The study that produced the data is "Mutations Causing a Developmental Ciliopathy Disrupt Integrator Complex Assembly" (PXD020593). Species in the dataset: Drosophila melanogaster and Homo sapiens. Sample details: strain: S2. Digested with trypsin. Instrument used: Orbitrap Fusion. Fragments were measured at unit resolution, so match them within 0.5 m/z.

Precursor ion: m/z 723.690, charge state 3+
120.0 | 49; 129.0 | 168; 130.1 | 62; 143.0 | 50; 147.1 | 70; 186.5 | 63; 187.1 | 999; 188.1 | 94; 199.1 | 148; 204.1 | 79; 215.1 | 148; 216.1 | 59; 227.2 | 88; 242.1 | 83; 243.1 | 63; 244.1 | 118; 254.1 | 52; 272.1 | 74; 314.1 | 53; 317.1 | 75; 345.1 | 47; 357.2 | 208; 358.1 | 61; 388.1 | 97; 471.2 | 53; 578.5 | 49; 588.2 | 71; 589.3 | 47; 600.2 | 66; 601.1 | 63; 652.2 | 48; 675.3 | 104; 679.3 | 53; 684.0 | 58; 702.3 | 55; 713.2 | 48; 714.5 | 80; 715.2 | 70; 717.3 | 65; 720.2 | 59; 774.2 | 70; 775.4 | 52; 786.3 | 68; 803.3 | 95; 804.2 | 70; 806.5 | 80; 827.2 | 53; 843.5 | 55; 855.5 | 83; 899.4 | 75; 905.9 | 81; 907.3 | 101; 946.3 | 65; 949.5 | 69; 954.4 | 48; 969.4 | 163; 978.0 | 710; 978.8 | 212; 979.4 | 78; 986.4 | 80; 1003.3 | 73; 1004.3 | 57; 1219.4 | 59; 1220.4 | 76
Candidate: TIGSTC(+57.02)ETC(+57.02)KQEVSSIALGK
ID confidence: confident
Modifications: carbamidomethylation on C6 and carbamidomethylation on C9 | Calculated monoisotopic mass: 2168.0453 Da | Share of listed intensity explained: 48% | Cleavages seen: 10 of 19 | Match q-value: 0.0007 | Stretches of unproven order: T1-I2, C6-V13, S15-I16
Matched peaks:
187.1	a2
978.0	y18^2
129.0	y1-H2O
969.4	y18-NH3^2 or y18-H2O^2
215.1	b2
244.1	a3
675.3	y7
388.1	y4
855.5	y15^2
905.9	y16^2
204.1	y2
317.1	y3
272.1	b3
588.2	y6
147.1	y1
949.5	y17^2
254.1	b3-H2O